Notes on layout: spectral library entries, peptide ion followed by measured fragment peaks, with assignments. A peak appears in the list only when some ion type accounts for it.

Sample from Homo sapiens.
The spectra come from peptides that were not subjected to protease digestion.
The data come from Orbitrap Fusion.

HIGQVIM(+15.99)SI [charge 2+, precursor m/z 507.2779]
86.096 / 78 <immonium L/I>
110.071 / 23 <immonium H>
132.102 / 17 <y1>
201.123 / 10 <y2-H2O>
219.134 / 36 <y2>
223.155 / 22 <a2>
235.075 / 7 <internal-M(+15.99)S>
251.150 / 19 <b2>
348.159 / 10 <y3-H2O>
366.169 / 21 <y3>
436.230 / 27 <b4>
479.255 / 5 <y4>
535.300 / 55 <b5>
620.391 / 8 <a6>
648.383 / 86 <b6>
731.422 / 4 <b7-CH4SO>
795.418 / 100 <b7>
864.440 / 16 <b8-H2O>
882.451 / 40 <b8>
Estimated confidence: 99%

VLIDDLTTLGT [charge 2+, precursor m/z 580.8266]
86.095 / 84 <immonium L/I>
120.065 / 29 <y1>
159.076 / 49 <y2-H2O>
177.087 / 42 <y2>
185.165 / 47 <a2>
213.160 / 52 <b2>
272.160 / 14 <y3-H2O>
326.243 / 9 <b3>
344.145 / 17 <internal-IDD>
492.269 / 17 <y5>
669.385 / 18 <b6>
817.395 / 19 <y8-H2O>
853.469 / 12 <b8-H2O>
930.477 / 59 <y9-H2O>
948.502 / 13 <y9>
966.549 / 13 <b9-H2O>
984.559 / 24 <b9>
1160.644 / 100 <precursor>
Estimated confidence: 99%

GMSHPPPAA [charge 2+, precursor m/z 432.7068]
104.052 / 15 <immonium M>
110.071 / 21 <immonium H>
161.074 / 24 <a2>
258.145 / 14 <y3>
304.136 / 22 <b6^2>
352.663 / 28 <b7^2>
363.203 / 19 <internal-PPPA>
413.160 / 18 <b4>
452.251 / 17 <y5>
510.213 / 23 <b5>
607.265 / 60 <b6>
676.341 / 20 <y7>
775.354 / 75 <b8>
864.402 / 100 <precursor>
Estimated confidence: 99%